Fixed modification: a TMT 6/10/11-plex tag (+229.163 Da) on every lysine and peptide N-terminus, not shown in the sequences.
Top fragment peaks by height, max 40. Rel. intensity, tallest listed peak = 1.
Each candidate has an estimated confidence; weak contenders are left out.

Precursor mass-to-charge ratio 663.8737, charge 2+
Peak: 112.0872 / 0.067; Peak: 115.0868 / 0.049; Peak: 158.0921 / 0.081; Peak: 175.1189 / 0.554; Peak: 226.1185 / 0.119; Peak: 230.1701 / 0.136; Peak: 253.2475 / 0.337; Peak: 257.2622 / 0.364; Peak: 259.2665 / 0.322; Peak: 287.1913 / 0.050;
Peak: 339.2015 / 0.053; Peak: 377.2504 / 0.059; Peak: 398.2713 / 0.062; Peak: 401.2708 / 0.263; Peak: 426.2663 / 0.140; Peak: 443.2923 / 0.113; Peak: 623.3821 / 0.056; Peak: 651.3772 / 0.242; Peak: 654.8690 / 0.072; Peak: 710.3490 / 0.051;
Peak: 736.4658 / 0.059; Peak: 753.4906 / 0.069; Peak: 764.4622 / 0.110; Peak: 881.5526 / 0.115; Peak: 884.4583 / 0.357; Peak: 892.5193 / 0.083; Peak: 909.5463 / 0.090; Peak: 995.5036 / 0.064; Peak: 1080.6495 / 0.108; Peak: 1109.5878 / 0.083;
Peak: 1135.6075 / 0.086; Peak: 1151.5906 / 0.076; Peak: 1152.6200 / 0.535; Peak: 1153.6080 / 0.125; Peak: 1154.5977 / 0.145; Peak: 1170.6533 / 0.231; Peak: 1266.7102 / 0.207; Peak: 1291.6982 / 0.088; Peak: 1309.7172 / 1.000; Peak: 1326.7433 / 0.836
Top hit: GRPQLQQDR (99%)
Modified residues: only the fixed ones
Molecular formula: C52[13C]4H96N19[15N]O17
Precursor mass error: -2.9 ppm
Share of listed intensity explained: 42%
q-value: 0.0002
From protein: Cupin type-1 domain-containing protein (KIW84_032049, A0A9D4XTC5)
Protein's organism: Pisum sativum
Order not shown by the fragments: P3-Q6, Q7-D8
Fragment assignments: 175.1189 -> y1, 884.4583 -> y7, 287.1913 -> b1, 443.2923 -> b2, 909.5463 -> b6, 158.0921 -> y1-NH3, 426.2663 -> b2-NH3, 651.3772 -> b4-NH3, 764.4622 -> b5-NH3, 892.5193 -> b6-NH3, 1135.6075 -> b8-NH3, 881.5526 -> a6, 654.8690 -> p-H2O²⁺, 1326.7433 -> p, 339.2015 -> int. PQL, 710.3490 -> int. PQLQQD, 112.0872 -> imm R-NH3, 230.1701 -> intact tag

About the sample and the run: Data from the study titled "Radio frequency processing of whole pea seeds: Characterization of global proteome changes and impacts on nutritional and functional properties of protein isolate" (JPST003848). The origin of the sample is Lathyrus oleraceus subsp. oleraceus. Sample conditions: material: seed protein isolate. The protease used was trypsin. Instrument: Q Exactive.